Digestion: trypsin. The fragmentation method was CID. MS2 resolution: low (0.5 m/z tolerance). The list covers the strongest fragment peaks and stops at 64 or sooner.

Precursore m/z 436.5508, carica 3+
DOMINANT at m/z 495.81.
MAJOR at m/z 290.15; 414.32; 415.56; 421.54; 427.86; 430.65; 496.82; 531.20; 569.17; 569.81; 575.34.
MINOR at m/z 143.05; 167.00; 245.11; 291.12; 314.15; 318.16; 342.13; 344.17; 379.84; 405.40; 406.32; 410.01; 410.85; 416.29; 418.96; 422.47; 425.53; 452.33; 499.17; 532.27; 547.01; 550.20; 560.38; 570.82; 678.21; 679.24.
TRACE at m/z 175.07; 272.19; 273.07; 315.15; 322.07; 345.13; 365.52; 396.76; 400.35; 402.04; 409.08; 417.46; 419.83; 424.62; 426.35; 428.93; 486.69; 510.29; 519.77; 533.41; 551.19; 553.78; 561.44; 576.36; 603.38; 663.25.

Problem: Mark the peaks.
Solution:
175.07: y1
550.20: y4
495.81: y8^2+
569.17: y9^2+
318.16: b2
405.40: b3
560.38: y9-H2O^2+
143.05: a1
290.15: a2
430.65: precursor-H2O^3+
551.19: y4 13C

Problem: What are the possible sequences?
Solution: [Carbamidomethyl]-IFSSEHDIFR [fairly confident, 85%] / something else [doubtful, 15%]